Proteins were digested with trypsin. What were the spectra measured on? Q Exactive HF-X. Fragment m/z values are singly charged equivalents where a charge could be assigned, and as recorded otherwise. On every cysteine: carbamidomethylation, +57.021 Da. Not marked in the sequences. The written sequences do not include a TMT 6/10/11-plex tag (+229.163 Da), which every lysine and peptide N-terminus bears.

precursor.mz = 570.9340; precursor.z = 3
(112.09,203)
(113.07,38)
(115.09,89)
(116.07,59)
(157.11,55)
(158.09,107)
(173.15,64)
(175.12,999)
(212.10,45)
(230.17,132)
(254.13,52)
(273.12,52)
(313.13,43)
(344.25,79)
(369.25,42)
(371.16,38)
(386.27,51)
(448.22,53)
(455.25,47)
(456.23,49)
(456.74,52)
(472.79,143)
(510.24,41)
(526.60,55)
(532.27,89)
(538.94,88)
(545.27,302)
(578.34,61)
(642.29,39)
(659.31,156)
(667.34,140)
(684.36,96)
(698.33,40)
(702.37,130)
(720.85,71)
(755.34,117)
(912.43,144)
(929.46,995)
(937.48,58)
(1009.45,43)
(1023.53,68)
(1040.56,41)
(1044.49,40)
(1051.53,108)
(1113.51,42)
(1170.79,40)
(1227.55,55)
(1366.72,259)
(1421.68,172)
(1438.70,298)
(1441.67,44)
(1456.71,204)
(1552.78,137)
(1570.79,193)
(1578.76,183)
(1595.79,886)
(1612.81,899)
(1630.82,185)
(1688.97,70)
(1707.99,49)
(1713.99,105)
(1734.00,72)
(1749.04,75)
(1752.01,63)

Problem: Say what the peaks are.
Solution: 112.09 is immonium R-NH3; 157.11 is y1-H2O; 158.09 is y1-NH3; 175.12 is y1; 230.17 is intact tag; 273.12 is y2-NH3; 371.16 is internal-PSAD; 386.27 is b1; 448.22 is y4; 456.23 is y8-H2O^2+; 545.27 is y5; 642.29 is y6-NH3; 659.31 is y6; 684.36 is b4-H3PO4; 912.43 is y8-NH3; 929.46 is y8; 1044.49 is y9; 1113.51 is y10-H3PO4; 1227.55 is y11-H3PO4; 1438.70 is b11-H3PO4

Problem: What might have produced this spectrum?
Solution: RNS[+79.9663]DNRNPSADR - very strong